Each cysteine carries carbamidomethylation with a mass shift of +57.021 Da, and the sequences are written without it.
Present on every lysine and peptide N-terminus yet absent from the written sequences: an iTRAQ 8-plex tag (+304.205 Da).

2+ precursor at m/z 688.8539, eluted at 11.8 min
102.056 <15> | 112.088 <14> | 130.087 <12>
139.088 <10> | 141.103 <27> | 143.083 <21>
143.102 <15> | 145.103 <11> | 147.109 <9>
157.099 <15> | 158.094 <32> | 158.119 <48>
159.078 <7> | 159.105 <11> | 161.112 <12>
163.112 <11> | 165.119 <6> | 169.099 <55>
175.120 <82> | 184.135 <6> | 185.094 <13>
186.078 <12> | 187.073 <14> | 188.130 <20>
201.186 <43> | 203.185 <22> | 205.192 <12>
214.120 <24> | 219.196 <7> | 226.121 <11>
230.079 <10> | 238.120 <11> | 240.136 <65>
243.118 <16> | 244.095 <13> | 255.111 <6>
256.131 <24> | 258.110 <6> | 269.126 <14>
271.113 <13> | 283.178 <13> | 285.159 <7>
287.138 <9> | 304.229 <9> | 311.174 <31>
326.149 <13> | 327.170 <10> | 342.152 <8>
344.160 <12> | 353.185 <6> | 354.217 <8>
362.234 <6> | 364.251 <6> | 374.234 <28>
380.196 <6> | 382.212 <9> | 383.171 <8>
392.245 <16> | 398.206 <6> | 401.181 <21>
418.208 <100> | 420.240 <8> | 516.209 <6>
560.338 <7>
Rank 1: SPAAAAADGGER
Confidence: 90%
Close rivals: none close
Modifications: only the fixed ones | Protein: Nuclear envelope pore membrane protein POM 121 (Pom121, P52591) | Residues: 2-13 | Measured neutral mass: 1375.693 Da | Order not fixed by the main ion series: P2-A3, A4-D8, G9-E11
Annotated peaks:
ion	m/z
y4	418.208
y1	175.120
internal-PAA	240.136
y1-NH3	158.094
internal-PAAA	311.174
internal-AAA	214.120
y4-NH3	401.181
b1	392.245
imm E	102.056
imm R-NH3	112.088
internal-ADG	244.095
y3-NH3	344.160
internal-DGG	230.079
internal-PAAAA	382.212
y2-NH3	287.138
b3	560.338
internal-AAAA	285.159
internal-AAD	258.110
y5-NH3	516.209
a1	364.251

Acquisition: Taxon: Rattus rattus. Recorded for this sample: material: INS-1E insulinoma cells; strain: INS-1E. Proteolytic enzyme: trypsin. Fragmentation was carried out by HCD, with LTQ Orbitrap Velos as the instrument.